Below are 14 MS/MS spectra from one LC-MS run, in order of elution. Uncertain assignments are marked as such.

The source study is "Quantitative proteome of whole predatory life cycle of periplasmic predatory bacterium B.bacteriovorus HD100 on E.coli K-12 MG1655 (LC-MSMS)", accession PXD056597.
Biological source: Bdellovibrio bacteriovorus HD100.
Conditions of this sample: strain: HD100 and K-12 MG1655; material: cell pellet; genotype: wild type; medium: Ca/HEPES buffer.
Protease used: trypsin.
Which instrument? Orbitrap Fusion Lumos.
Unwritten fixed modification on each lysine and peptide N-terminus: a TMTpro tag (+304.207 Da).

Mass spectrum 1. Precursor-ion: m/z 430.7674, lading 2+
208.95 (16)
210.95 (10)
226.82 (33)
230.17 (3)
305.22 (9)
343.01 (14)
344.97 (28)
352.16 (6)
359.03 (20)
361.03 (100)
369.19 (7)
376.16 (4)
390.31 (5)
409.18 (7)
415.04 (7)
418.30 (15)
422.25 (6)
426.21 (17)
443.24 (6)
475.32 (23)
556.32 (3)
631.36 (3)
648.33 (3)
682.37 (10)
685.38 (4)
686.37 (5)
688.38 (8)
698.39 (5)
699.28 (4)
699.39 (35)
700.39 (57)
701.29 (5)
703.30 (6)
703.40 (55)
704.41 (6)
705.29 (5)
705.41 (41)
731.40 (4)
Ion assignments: no ion series assigned
Matches: not identified

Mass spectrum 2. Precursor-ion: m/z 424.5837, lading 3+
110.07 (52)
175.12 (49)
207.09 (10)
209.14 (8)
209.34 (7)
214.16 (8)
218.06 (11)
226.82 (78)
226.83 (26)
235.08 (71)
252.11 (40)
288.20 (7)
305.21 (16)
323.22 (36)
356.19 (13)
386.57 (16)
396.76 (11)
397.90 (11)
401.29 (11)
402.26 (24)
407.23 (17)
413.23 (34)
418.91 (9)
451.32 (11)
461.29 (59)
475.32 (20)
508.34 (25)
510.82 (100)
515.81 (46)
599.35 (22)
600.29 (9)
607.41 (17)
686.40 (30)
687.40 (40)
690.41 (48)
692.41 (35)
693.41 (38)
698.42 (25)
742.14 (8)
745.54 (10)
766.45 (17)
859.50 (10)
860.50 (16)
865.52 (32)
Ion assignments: no ion series assigned
Matches: no reliable match

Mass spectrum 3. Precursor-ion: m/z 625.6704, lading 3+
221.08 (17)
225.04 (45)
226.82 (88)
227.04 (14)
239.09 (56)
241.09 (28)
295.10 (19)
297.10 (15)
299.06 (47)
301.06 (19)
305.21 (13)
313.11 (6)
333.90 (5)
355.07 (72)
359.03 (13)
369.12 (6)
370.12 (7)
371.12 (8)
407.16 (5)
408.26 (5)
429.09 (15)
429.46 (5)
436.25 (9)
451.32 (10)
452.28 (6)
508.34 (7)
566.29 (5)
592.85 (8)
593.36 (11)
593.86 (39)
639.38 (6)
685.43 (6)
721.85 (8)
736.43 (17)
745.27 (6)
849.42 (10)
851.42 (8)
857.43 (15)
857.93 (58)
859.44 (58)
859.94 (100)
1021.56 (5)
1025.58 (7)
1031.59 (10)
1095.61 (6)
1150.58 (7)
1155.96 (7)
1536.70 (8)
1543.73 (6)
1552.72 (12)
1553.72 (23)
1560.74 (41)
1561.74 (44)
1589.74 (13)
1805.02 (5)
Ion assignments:
- y1 +K, 451.32
- y2 +G, 508.34
- y3 +M, 639.38
- y4 +P, 736.43
- y6 +ER, 1021.56
- b1 +M, 436.25
- a1, 408.26
- cleaved tag, 305.21
Matches:
#1 METSTERPMGK (prob. 85%)
Modified residues: only the fixed ones; Chemical formula: C66[13C]14H137N17[15N]4O25S2; Precursor error: +0.4 ppm; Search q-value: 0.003; Protein match: cysteine desulfurase (spl1, Q6MNP8); Location: 1-11

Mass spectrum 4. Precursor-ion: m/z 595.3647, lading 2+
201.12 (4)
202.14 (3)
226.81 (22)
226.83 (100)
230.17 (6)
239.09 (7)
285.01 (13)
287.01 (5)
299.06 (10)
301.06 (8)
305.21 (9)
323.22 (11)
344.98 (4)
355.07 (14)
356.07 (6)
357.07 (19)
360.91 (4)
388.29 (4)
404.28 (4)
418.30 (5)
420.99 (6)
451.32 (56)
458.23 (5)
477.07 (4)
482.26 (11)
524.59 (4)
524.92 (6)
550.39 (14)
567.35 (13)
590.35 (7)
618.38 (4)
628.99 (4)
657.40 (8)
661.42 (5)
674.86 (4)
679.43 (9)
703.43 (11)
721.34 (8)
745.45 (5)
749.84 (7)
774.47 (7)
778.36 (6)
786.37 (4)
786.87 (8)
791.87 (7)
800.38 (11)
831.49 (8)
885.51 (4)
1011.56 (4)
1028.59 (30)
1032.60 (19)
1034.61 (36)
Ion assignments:
- y6, 657.40
- b1 +V, 404.28
- b3 +EG, 590.35
- b4 +I, 703.43
- b5 +Q, 831.49
- cleaved tag, 305.21
Matches:
#1 VEGIQIAR (prob. 70%)

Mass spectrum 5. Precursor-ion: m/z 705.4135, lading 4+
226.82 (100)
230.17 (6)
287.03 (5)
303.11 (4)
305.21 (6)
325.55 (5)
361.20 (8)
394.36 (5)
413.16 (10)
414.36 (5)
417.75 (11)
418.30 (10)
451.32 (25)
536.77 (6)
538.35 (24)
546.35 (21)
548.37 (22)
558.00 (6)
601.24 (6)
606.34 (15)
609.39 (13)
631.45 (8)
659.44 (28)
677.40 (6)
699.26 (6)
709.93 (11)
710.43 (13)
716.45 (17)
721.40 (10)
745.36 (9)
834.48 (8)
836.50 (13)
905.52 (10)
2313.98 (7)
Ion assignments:
- y1 +K, 451.32
- y2 +P, 548.37
- y7 2+, 709.93
- y10 2+ +PGV, 836.50
- y10 3+, 558.00
- b4, 721.40
- b5 +L, 834.48
- b6 +A, 905.52
- cleaved tag, 305.21
- y7 2+ 13C, 710.43
Matches:
#1 TSEVLALEPGVPEKPDPK (prob. 90%)
Modified residues: only the fixed ones; Chemical formula: C109[13C]21H215N23[15N]6O38; Precursor error: -2.1 ppm; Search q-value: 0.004; Protein match: DUF4423 domain-containing protein (Bd1905, Q6MLU9); Location: 142-159

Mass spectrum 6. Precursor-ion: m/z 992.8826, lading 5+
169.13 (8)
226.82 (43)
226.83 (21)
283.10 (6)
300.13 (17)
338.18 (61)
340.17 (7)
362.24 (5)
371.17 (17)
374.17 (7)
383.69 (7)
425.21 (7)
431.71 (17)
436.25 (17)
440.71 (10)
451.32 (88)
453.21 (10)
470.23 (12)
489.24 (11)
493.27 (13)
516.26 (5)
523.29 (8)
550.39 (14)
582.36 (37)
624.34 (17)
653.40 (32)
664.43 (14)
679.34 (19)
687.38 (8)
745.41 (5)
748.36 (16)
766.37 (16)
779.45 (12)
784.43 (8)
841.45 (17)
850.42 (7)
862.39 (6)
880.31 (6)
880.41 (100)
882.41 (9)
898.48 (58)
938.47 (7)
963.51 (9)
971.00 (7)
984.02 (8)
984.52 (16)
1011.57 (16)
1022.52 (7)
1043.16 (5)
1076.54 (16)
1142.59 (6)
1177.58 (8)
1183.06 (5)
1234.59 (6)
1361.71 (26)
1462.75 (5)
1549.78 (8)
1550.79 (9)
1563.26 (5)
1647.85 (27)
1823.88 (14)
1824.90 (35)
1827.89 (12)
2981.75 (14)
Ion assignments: no ion series assigned
Matches: none found
Part of the spectrum fits: MSTPEIGQGTLIDYR, charge 2, m/z 993.02; its peaks: y2 338.18, y3 453.21, b2 523.29, b3 624.34, b6 963.51, y12 1361.71, y13 1462.75, y14 1549.78, b13 1647.85

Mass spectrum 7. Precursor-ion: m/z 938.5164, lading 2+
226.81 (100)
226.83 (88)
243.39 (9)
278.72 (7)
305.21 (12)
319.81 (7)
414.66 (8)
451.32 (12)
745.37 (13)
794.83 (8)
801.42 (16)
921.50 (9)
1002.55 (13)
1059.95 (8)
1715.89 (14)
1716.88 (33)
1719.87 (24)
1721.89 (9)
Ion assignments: no ion series assigned
Matches: no reliable match

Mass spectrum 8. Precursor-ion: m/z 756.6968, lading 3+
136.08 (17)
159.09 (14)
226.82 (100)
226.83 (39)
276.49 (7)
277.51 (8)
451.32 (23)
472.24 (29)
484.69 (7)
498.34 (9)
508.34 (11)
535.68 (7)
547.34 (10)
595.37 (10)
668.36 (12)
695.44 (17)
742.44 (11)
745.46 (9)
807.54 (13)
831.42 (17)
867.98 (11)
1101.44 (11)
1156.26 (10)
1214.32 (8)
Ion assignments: no ion series assigned
Matches: unidentified

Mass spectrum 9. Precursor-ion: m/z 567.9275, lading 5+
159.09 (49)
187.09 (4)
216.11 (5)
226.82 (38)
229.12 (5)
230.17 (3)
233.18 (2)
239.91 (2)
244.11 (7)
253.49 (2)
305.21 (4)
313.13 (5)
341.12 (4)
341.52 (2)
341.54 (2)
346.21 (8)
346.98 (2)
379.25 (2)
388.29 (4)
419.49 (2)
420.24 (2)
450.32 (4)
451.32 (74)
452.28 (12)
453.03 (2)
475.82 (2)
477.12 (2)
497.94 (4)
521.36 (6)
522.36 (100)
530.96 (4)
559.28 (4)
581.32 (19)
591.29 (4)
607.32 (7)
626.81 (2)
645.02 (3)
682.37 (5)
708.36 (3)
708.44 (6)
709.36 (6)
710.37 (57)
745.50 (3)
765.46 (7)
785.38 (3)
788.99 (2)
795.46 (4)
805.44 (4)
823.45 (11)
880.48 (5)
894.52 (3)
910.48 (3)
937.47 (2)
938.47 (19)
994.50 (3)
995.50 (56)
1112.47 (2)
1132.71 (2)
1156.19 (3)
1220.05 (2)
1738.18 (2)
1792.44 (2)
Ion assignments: no ion series assigned
Matches: no confident match
Part of the spectrum fits: FEELDGWAK, charge 3, m/z 568.31; its peaks: y1 451.32, y2 522.36, b2 581.32, y3 708.44, b3 710.37, y4 765.46, b4 823.45, y5 880.48, b5 938.47, b6 995.50

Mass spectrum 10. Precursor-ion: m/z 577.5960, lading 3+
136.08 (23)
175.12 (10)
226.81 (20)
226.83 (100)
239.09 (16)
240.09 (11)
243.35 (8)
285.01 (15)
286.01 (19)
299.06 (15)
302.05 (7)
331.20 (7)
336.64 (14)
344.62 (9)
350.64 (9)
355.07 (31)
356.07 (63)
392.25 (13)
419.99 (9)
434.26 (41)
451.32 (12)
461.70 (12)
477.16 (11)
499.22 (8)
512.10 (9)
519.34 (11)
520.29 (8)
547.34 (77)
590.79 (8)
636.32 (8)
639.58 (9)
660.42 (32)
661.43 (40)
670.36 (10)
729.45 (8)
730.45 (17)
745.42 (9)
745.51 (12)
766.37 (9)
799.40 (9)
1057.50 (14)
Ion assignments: no ion series assigned
Matches: no confident match

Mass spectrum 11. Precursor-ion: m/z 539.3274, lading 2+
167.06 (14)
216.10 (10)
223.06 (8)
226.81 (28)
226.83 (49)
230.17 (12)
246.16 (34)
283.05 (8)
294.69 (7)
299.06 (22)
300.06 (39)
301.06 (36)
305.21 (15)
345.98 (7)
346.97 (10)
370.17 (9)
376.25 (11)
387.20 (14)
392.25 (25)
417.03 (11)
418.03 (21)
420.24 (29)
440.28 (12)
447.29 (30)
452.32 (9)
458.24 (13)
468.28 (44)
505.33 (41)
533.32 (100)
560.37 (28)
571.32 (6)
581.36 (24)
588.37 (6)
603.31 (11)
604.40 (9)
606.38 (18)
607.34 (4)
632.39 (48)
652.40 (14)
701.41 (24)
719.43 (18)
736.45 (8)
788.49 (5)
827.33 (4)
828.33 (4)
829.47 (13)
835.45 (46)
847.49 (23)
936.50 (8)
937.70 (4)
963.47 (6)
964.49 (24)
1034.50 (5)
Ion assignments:
- b1 +D, 420.24
- b2 +L, 533.32
- b3 +V, 632.39
- b4 +S, 719.43
- b5 +Q, 847.49
- b4-H2O, 701.41
- b5-H2O, 829.47
- a1, 392.25
- a2, 505.33
- a3, 604.40
- cleaved tag, 305.21
Matches:
#1 DLVSQLV (prob. 45%)

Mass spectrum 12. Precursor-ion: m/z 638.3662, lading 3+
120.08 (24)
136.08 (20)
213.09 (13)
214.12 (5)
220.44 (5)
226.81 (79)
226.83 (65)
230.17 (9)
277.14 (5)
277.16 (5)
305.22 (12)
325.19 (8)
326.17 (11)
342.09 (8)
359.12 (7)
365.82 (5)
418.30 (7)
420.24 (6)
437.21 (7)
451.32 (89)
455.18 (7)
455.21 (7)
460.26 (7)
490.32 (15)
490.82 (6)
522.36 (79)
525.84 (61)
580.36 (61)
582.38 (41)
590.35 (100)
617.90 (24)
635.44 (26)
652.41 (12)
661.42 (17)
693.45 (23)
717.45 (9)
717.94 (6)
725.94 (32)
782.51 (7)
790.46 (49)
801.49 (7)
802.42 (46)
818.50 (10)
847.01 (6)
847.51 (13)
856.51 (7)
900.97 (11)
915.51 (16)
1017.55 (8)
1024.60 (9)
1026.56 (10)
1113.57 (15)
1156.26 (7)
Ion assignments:
- y1 +K, 451.32
- y2 +A, 522.36
- y3 +I, 635.44
- y4 +F, 782.51
- b1 +D, 420.24
- b3 +VA, 590.35
- b5 +PD, 802.42
- b6 +L, 915.51
- b8-H2O, 1113.57
- int PDL, 326.17
- int PDLE, 455.21
- immonium F, 120.08
- cleaved tag, 305.22
Matches:
#1 DVAPDLESFIAK (prob. 98%)
Modified residues: only the fixed ones; Chemical formula: C75[13C]14H143N15[15N]4O26; Precursor error: -1.8 ppm; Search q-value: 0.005; Protein match: beta-N-acetylhexosaminidase (Bd3895, Q6MGM9); Location: 64-75

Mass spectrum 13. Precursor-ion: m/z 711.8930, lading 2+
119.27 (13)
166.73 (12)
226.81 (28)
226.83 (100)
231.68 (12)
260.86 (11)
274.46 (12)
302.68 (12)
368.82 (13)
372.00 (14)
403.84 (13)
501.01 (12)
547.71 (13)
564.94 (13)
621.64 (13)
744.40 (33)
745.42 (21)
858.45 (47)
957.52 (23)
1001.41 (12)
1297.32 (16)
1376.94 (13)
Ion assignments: no ion series assigned
Matches: no peptide assigned

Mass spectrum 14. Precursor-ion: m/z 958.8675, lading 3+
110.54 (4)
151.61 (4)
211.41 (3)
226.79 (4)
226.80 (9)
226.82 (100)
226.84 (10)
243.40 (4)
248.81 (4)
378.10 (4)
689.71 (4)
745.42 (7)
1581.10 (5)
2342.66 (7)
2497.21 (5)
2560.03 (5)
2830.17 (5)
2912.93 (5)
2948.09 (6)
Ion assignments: no ion series assigned
Matches: unassigned